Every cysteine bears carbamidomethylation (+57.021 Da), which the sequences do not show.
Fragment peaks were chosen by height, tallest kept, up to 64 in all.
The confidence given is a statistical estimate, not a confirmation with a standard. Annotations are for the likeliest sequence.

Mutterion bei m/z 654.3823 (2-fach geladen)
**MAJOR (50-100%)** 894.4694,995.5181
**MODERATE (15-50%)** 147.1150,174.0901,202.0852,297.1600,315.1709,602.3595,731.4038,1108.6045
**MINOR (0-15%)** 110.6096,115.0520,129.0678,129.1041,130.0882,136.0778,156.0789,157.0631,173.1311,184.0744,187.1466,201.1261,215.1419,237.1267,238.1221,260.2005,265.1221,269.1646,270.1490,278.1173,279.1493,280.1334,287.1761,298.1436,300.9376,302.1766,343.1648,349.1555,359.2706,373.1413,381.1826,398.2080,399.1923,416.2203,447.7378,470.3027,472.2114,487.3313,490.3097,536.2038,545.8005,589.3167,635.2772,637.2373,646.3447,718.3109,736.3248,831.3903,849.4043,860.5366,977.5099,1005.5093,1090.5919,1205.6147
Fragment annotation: 147.12 [y(1)], 490.31 [y(4)], 860.54 [y(7)], 278.12 [b(2)], 349.16 [b(3)], 129.10 [y(1)-H2O], 130.09 [y(1)-NH3], 136.08 [imm. Y]
Best candidate: YNAVLEKPFVK
Match probability: 90%
PTMs: none | Monoisotopic mass: 1306.7285 Da | Precursor error: +16.4 ppm | Matched intensity: 10% | Cleavages seen: 5 of 10 | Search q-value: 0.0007 | Measured neutral mass: 1306.750 Da | Order taken from the database: Y1-N2, L5-K7, P8-V10
Another precursor seems to contribute: NSLTYEDQVIK (2+, m/z 655.34): 202.09 [b(2)], 260.20 [y(2)], 315.17 [b(3)], 359.27 [y(3)], 416.22 [b(4)], 487.33 [y(4)], 602.36 [y(5)], 731.40 [y(6)], 894.47 [y(7)], 995.52 [y(8)], 1108.60 [y(9)]

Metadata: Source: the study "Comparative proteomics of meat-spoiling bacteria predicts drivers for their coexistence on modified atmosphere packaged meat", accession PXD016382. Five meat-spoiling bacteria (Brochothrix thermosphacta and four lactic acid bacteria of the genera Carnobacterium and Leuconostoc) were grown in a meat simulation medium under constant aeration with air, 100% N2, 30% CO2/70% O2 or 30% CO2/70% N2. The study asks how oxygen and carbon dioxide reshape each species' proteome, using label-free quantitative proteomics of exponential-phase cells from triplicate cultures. Experimental condition: material: bacterial cells; medium: meat simulation medium; time: exponential growth phase. Digestion protease: trypsin. Fragmentation: HCD; instrument: Q Exactive HF-X.